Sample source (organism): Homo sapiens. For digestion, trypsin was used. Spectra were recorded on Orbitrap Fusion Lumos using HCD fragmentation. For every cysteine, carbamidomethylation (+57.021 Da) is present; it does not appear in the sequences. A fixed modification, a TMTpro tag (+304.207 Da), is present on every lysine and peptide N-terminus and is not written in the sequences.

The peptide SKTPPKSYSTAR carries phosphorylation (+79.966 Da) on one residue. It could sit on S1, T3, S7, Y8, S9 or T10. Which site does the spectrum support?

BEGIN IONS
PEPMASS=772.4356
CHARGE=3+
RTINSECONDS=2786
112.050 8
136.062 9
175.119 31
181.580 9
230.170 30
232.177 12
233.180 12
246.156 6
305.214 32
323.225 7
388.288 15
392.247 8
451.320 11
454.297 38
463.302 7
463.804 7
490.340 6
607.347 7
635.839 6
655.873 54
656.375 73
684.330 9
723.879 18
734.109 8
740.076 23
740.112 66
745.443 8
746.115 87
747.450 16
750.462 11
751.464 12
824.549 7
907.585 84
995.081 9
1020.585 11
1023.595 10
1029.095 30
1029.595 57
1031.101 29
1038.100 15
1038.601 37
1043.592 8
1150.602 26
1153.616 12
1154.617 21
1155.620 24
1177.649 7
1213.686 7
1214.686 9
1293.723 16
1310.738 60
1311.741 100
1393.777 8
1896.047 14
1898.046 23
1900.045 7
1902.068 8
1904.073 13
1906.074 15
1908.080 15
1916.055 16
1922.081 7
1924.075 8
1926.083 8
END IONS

b1 at 392.247 and b2 at 824.549 can be explained by T3 but not by S1. Checked against y9²⁺ at 655.873, y6 at 684.330 and y9 at 1310.738: T3 fits, no fit for S7. Fits T3, not Y8: y9²⁺ at 655.873, y6 at 684.330 and y9 at 1310.738. The location is T3: SKT(ph)PPKSYSTAR.

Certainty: firm
Explained peaks: 175.119 y1, 246.156 y2, 305.214 tag ion, 392.247 b1, 454.297 b3-H3PO4²⁺, 607.347 y8²⁺, 655.873 y9²⁺, 656.375 y9²⁺ iso1, 684.330 y6, 824.549 b2, 907.585 b3-H3PO4, 1213.686 y8, 1214.686 y8 iso1, 1293.723 y9-NH3, 1310.738 y9, 1393.777 y10-H3PO4